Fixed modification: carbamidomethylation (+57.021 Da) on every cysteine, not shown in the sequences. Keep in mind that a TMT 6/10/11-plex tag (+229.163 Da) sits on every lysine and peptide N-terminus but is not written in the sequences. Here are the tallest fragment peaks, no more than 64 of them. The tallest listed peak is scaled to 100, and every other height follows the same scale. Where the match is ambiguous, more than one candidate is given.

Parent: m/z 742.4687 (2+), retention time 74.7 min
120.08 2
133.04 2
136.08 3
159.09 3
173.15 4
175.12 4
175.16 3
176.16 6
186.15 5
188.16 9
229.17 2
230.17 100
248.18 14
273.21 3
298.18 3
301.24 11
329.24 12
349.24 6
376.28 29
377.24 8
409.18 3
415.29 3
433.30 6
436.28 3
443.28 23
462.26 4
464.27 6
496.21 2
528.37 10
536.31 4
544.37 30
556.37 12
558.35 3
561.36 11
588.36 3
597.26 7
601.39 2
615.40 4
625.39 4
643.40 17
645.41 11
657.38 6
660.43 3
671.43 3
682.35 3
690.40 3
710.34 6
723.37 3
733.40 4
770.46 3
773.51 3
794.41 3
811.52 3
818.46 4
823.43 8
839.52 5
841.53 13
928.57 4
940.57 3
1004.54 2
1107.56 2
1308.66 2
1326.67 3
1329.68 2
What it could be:
#1 VNLSPVTPAK (99%)
Molecular formula: C62[13C]8H120N14[15N]2O18; Calculated monoisotopic mass: 1482.9176 Da; Error: +3.6 ppm; Source protein: Capping protein-inhibiting regulator of actin dynamics (Cracd, Q5PR69); Position in protein: 633-642; Organism: Mus musculus; Observed mass: 1482.923 Da
Ions assigned: 230.17 cleaved tag; 544.37 y3; 376.28 y1; 443.28 b2; 643.40 b4; 841.53 y6; 329.24 b1; 556.37 b3; 645.41 y4; 301.24 a1; 528.37 a3; 839.52 b6; 625.39 b4-H2O; 928.57 y7; 615.40 a4; 811.52 a6; 940.57 b7; 298.18 LSP internal; 415.29 a2

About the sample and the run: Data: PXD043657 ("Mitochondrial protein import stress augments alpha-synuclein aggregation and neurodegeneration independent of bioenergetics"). This one is from Mus musculus. Experimental condition: material: spinal cord, Triton X-100 insoluble fraction; extract: 0.5% Triton X-100 insoluble fraction. Enzyme: trypsin. Mass spectrometer used: Orbitrap Fusion Lumos.